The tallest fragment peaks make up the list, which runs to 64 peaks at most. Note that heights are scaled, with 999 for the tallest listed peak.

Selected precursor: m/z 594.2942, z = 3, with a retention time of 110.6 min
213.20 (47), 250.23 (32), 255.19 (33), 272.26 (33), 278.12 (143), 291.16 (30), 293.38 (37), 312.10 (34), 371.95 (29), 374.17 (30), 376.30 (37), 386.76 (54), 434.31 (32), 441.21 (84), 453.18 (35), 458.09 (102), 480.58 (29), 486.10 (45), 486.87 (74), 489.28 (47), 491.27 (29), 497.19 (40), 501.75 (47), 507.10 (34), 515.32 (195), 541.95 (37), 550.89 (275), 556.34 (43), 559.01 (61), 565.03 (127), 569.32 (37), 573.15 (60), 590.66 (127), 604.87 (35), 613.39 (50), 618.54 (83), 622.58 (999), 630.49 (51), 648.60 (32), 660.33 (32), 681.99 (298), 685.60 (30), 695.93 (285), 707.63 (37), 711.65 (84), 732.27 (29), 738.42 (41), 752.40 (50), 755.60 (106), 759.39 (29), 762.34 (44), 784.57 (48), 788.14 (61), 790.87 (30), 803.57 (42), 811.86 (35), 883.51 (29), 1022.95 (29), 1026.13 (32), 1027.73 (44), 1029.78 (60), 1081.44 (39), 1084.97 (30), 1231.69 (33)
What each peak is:
m/z 278.12: y(2)
m/z 376.30: b(1)
m/z 489.28: b(2)
m/z 618.54: b(3)
m/z 755.60: b(4)
m/z 458.09: b(5)++
m/z 486.87: b(6)++
m/z 1029.78: b(7)
m/z 515.32: b(7)++
m/z 565.03: b(8)++
m/z 622.58: b(9)++
m/z 695.93: b(10)++
m/z 590.66: a(3)
Putative peptide: (+304.21)-ALEHC(+57.02)GGVDFLVC(+57.02)
Confidence: 99%
PTMs: a TMTpro tag on the N-terminus, carbamidomethylation on C5 and carbamidomethylation on C13
Chemical formula: C71[13C]7H122N18[15N]2O23S2
Precursor error: -0.1 ppm
Intensity explained: 48%
Cleavages seen: 11 of 12
Taxon: Homo sapiens
Residues the ladder does not order: V12-C13

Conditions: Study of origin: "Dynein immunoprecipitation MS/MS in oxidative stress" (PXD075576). Source organism: Homo sapiens. Proteolysis: trypsin. Precursors were fragmented using HCD; instrument: Orbitrap Eclipse. Fragment m/z values are accurate only to about 0.5.